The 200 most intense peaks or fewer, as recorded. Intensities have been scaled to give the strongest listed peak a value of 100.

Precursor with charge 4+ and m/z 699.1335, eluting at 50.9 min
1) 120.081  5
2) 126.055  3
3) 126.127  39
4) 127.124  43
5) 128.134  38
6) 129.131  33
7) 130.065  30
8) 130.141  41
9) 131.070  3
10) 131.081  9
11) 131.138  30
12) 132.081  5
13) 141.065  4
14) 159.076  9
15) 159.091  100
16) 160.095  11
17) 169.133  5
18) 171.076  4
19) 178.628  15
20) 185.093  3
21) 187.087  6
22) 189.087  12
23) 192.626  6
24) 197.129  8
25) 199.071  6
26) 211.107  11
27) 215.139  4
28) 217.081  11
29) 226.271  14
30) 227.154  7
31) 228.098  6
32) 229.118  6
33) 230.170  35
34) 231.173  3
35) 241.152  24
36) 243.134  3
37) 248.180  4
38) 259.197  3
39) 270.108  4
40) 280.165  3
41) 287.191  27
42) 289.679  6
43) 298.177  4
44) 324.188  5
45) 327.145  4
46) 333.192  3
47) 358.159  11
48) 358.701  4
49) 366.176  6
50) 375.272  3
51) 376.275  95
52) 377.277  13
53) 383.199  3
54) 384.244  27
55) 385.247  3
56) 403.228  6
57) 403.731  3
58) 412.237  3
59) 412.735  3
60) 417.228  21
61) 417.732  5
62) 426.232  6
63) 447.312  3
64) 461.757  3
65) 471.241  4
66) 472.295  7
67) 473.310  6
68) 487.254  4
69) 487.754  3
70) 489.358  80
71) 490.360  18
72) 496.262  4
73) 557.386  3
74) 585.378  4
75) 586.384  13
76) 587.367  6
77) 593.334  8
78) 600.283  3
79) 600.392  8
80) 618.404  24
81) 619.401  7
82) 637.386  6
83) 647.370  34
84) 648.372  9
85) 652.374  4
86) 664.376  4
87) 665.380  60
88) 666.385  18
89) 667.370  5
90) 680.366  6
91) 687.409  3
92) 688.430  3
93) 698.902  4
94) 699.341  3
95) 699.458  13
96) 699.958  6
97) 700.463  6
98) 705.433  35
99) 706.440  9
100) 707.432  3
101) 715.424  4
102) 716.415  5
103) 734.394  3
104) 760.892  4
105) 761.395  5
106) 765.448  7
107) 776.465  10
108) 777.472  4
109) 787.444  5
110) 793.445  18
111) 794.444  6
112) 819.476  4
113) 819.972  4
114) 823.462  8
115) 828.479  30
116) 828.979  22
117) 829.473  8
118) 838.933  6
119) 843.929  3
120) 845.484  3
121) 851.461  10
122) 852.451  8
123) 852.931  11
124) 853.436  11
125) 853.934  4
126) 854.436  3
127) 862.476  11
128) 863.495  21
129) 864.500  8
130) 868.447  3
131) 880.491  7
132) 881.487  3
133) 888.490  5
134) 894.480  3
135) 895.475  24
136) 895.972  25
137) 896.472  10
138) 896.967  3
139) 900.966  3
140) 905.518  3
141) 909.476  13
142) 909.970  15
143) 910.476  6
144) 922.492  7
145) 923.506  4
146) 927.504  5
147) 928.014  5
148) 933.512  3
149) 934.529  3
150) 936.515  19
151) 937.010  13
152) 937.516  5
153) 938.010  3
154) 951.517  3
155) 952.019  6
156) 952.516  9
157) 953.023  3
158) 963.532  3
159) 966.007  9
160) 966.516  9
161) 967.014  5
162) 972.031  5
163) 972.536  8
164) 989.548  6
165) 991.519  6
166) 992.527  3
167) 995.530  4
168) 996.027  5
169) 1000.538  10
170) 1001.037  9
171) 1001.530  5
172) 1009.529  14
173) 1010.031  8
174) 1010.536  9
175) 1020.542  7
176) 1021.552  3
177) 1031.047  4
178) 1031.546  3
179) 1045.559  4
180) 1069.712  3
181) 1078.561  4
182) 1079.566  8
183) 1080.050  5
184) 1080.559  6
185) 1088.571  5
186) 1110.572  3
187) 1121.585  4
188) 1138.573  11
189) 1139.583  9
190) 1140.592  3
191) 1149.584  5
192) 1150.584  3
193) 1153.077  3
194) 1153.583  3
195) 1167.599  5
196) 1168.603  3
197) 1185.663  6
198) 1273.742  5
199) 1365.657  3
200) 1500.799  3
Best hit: (+229.16)-GPPPSWASEPERPSILSASELK(+229.16), probability 0.99
Modified residues: a TMT 6/10/11-plex tag on the N-terminus and a TMT 6/10/11-plex tag on K22; Molecular formula: C120[13C]8H203N29[15N]2O38; Calculated monoisotopic mass: 2792.5114 Da; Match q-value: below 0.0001; Protein match: Protein PRRC2C (PRRC2C, Q9Y520); Precursor neutral mass: 2792.505 Da
Marked peaks:
reporter ion 126.127
reporter ion 127.124
reporter ion 128.134
reporter ion 129.131
reporter ion 130.141
int(AS-CO) 131.081
reporter ion 131.138
int(AS-H2O) 141.065
int(AS) 159.076
W immonium 159.091
W immonium isotope 160.095
int(PS) 185.093
int(SE-CO) 189.087
int(SE-H2O) 199.071
int(EL-CO) 215.139
int(SE) 217.081
cleaved tag 230.170
cleaved tag isotope 231.173
int(EL) 243.134
a1 259.197
int(PSI-H2O) 280.165
b1 287.191
int(PSI) 298.177
y1 376.275
y1 isotope 377.277
b2 384.244
b2 isotope 385.247
y2 489.358
y2 isotope 490.360
y3-H2O 600.392
y3 618.404
y10++ 637.386
b5-H2O 647.370
b5-H2O isotope 648.372
b5 665.380
b5 isotope 666.385
int(PERPSI) 680.366
y4-H2O 687.409
y4 705.433
y4 isotope 706.440
y11++ 715.424
b12++ 760.892
b12++ isotope 761.395
y5 776.465
y5 isotope 777.472
y13-H2O++ 819.476
y13-NH3++ 819.972
a6 823.462
y13++ 828.479
y13++ isotope 828.979
b14-H2O++ 843.929
y6-H2O 845.484
b6 851.461
b14++ 852.931
b14++ isotope 853.436
b14++ 2nd isotope 853.934
b14++ 3rd isotope 854.436
y6 863.495
y6 isotope 864.500
b15-NH3++ 900.966
b15++ 909.476
b15++ isotope 909.970
b15++ 2nd isotope 910.476
b7 922.492
y15-H2O++ 927.504
y15-H2O++ isotope 928.014
y15++ 936.515
y15++ isotope 937.010
y15++ 2nd isotope 937.516
y15++ 3rd isotope 938.010
y16-NH3++ 963.532
b16++ 966.007
b16++ isotope 966.516
b16++ 2nd isotope 967.014
y16++ 972.031
y16++ isotope 972.536
b8-H2O 991.519
b8-H2O isotope 992.527
b17-H2O++ 1000.538
b17-H2O++ isotope 1001.037
b17-H2O++ 2nd isotope 1001.530
b8 1009.529
b8 isotope 1010.536
b19-H2O++ 1079.566
b19-NH3++ 1080.050
b19-NH3++ isotope 1080.559
b19++ 1088.571
a9 1110.572
b9 1138.573
b9 isotope 1139.583
b9 2nd isotope 1140.592
b20++ 1153.077
b20++ isotope 1153.583
y10 1273.742

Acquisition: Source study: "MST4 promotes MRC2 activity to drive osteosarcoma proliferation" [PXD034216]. Taxonomy: Homo sapiens. Sample conditions: strain: SaOS-2; material: osteosarcoma cells; tmt mix: MST4 overexpression and empty vector control, three replicates each. The proteins were cleaved with trypsin. Spectra were acquired by HCD fragmentation; the instrument was Orbitrap Fusion.